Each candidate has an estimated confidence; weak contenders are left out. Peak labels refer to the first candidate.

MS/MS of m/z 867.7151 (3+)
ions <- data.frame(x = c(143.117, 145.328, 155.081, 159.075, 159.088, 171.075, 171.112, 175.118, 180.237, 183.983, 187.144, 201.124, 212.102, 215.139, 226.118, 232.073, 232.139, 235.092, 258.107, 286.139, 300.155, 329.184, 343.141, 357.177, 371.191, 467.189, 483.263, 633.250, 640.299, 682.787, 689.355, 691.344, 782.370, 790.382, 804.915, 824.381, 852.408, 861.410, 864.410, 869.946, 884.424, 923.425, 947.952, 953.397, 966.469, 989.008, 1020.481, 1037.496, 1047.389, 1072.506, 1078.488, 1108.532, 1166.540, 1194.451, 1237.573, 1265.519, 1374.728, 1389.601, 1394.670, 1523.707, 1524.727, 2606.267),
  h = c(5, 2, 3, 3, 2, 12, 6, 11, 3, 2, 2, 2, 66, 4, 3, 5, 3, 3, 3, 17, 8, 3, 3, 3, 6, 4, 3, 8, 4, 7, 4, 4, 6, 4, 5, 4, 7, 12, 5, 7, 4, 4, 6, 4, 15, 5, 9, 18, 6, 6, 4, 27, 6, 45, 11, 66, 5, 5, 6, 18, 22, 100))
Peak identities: {"y1 +R": 175.12, "y2 +G": 232.14, "y6": 689.36, "y7 +Y": 852.41, "y8 +N": 966.47, "y9 +A": 1037.50, "y10 +A": 1108.53, "y11 +E": 1237.57, "b8": 1047.39, "b9 +F": 1194.45, "b10^2 +A": 633.25, "b11^2 +V": 682.79, "y9-NH3": 1020.48, "a3": 371.19, "int(AVE)": 300.16}
Candidate: (-17.03)-QMREM(+15.99)EENFAVEAANYQDTIGR
Reliability: tentative, 60%
Competing matches: (-17.03)-QM(+15.99)REMEENFAVEAANYQDTIGR (doubtful, 35%)
Protein: Vimentin (VIM, P08670)

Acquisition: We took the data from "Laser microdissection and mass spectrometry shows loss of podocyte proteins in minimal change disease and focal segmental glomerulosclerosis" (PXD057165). organism=Homo sapiens. Protease for the digest: trypsin. The mass spectrometer was Q Exactive.